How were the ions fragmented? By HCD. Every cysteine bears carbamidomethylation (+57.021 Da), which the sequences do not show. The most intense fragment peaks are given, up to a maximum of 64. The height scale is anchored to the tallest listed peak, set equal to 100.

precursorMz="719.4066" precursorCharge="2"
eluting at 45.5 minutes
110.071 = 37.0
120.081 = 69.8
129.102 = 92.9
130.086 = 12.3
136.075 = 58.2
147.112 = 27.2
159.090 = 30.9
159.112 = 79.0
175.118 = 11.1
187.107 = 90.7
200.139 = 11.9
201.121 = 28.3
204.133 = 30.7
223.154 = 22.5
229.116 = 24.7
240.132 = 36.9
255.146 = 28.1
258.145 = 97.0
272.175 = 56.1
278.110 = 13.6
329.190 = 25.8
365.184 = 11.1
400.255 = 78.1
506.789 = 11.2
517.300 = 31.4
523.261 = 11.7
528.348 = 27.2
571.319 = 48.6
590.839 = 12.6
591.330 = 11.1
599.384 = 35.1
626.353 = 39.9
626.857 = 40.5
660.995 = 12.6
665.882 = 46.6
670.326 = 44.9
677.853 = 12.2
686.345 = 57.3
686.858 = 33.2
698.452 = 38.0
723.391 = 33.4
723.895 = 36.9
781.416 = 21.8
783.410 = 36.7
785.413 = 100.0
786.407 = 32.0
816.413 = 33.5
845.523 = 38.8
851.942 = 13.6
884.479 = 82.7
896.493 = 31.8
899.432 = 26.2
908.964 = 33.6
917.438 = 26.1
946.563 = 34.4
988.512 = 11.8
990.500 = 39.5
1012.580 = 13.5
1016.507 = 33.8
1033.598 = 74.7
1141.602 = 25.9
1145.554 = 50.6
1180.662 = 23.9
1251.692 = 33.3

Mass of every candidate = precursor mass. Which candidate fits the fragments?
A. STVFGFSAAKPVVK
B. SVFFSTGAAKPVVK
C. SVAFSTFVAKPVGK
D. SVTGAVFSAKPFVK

C, namely SVAFSTFVAKPVGK.

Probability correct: 0.99
Assignments: b3 at 258.15; y1-18 at 129.10; b2 at 187.11; a2 at 159.11; y4 at 400.26; y10 at 1033.60; immonium F at 120.08; y12^2+ isotope at 626.86; y12^2+ at 626.35; y8 at 845.52; y7 at 698.45; b3-18 at 240.13; y6 at 599.38; y9 at 946.56; y12 at 1251.69; y10^2+ at 517.30; y2 at 204.13; y1 at 147.11; y5 at 528.35; y11 at 1180.66; y11^2+ at 590.84; y1-17 at 130.09